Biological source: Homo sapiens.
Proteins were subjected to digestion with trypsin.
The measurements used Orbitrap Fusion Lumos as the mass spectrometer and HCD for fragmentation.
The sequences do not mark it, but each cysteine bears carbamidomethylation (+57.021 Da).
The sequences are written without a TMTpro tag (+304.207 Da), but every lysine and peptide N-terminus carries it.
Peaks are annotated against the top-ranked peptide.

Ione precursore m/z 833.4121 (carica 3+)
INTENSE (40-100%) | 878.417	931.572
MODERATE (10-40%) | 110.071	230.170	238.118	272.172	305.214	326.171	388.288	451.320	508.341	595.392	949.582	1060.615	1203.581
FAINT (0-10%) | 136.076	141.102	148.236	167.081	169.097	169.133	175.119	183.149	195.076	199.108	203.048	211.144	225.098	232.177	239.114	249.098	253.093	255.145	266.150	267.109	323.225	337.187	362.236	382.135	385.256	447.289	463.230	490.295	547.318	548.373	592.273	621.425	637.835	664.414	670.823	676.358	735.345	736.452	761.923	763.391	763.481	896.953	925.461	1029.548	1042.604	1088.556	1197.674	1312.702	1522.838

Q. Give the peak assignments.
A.
mz,ion
931.572,y9-H3PO4
878.417,b6
595.392,y5
110.071,imm H
1203.581,b9
272.172,y2
305.214,whole tag
1060.615,y10-H3PO4
326.171,DPL internal
1197.674,y11-H3PO4
175.119,y1
670.823,b10++
169.097,PA internal
267.109,HE internal
255.145,y2-NH3
676.358,b4
253.093,DH internal
141.102,PA-CO internal
490.295,b2
592.273,PLDHE internal
463.230,PLDH internal
547.318,b3
183.149,PL-CO internal
239.114,HE-CO internal
225.098,DH-CO internal
763.481,y7-H3PO4
664.414,y6-H3PO4
385.256,y3
735.345,b11++
1312.702,y12-H3PO4
382.135,DHE internal
763.391,b5
1029.548,y9
249.098,HE-H2O internal
761.923,y14-H3PO4++
1522.838,y14-H3PO4
1088.556,b8
362.236,b1
211.144,PL internal

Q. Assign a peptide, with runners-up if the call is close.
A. GQGESDPLDHEPAVS[Phospho]PLLPR
Confidence: 99%

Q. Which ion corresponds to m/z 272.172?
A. m/z 272.172, ion y2, the last 2 residues (PR), charge 1+.

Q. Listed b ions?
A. b1, b2, b3, b4, b5, b6, b8, b9, b10 and b11.